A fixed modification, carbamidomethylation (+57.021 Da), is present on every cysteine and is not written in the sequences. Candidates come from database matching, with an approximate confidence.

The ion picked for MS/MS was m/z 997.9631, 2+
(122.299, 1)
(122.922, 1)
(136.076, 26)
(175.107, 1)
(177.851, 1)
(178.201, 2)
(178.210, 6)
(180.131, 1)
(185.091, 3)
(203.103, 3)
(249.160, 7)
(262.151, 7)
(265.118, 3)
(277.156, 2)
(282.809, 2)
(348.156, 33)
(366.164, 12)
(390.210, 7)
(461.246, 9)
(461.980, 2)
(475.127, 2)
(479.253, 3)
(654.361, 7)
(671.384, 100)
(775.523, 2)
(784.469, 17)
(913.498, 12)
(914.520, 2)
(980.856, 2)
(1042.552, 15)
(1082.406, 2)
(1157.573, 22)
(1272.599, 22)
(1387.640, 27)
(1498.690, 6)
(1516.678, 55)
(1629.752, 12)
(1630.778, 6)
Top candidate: TTYIEDDDEEIPLAQSR, probability 99%
Elemental formula: C84H131N21O35 | Calculated mass: 1993.9116 Da | Precursor mass error: +0.0 ppm | Matched intensity: 94% | Cleavages seen: 13 of 16 | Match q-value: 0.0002 | Measured neutral mass: 1993.912 Da
Identified fragments: 262.151 (y2 +SR), 390.210 (y3 +Q), 461.246 (y4 +A), 671.384 (y6 +PL), 784.469 (y7 +I), 913.498 (y8 +E), 1042.552 (y9 +E), 1157.573 (y10 +D), 1272.599 (y11 +D), 1387.640 (y12 +D), 1516.678 (y13 +E), 1629.752 (y14 +I), 203.103 (b2 +TT), 366.164 (b3 +Y), 479.253 (b4 +I), 1082.406 (b9), 654.361 (y6-17), 1498.690 (y13-18), 185.091 (b2-18), 348.156 (b3-18), 175.107 (a2), 249.160 (internal YI-28), 265.118 (internal TY), 277.156 (internal YI), 475.127 (internal EDDD), 136.076 (immonium Y)

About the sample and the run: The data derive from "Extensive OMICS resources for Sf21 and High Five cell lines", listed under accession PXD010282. The study's record names Spodoptera frugiperda and Trichoplusia ni. Experimental condition: strain: High Five; material: cells; extract: tryptic peptides, high pH reversed-phase prefractionated; method: MaxQuant Andromeda peak list, HCD FTMS. Digestion of the proteins employed trypsin. Processing: isotope clusters collapsed and converted to charge 1; other peaks left as measured.